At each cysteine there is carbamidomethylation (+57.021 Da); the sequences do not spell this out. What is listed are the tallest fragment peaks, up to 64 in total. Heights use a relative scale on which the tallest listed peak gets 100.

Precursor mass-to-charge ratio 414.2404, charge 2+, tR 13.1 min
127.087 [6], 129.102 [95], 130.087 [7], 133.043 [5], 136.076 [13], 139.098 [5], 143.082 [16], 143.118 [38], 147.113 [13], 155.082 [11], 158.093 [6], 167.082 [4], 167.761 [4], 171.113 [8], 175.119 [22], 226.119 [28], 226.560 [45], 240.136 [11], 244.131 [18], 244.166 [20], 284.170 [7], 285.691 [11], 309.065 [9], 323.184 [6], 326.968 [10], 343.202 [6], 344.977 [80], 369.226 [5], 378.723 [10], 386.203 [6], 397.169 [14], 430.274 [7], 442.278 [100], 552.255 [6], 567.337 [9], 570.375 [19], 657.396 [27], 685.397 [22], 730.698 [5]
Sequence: AADKPLGR (very high)
Elemental formula: C35H62N12O11; Calculated monoisotopic mass: 826.4661 Da; Mass error: +0.2 ppm; Matched intensity: 30%; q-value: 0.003; Organism: Fervidobacterium changbaicum; Measured neutral mass: 826.466 Da; Termini: one end was not made by the enzyme; Residues whose order the peaks leave open: P5-G7
Fragment annotation:
127.087 [6] unknown, 129.102 [95] unknown, 130.087 [7] unknown, 133.043 [5] unknown, 136.076 [13] unknown, 139.098 [5] unknown, 143.082 [16] b2, 143.118 [38] unknown, 147.113 [13] unknown, 155.082 [11] unknown, 158.093 [6] y1-NH3, 167.082 [4] unknown, 167.761 [4] unknown, 171.113 [8] unknown, 175.119 [22] y1, 226.119 [28] unknown, 226.560 [45] unknown, 240.136 [11] unknown, 244.131 [18] unknown, 244.166 [20] unknown, 284.170 [7] unknown, 285.691 [11] y5^2, 309.065 [9] unknown, 323.184 [6] unknown, 326.968 [10] unknown, 343.202 [6] y6^2, 344.977 [80] unknown, 369.226 [5] unknown, 378.723 [10] y7^2, 386.203 [6] b4, 397.169 [14] unknown, 430.274 [7] unknown, 442.278 [100] y4, 552.255 [6] unknown, 567.337 [9] unknown, 570.375 [19] y5, 657.396 [27] unknown, 685.397 [22] y6, 730.698 [5] unknown

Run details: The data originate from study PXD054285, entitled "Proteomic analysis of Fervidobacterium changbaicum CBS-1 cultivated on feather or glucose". Source species: Fervidobacterium changbaicum. Bead-beating protein extraction, short SDS-PAGE migration, single band excision, cysteine alkylation, trypsin digestion; Exploris 480 data-dependent acquisition, label-free spectral counting. Conditions of this sample: strain: CBS-1; genome: CP026721. The sample was digested using trypsin. Which instrument? Orbitrap Exploris 480.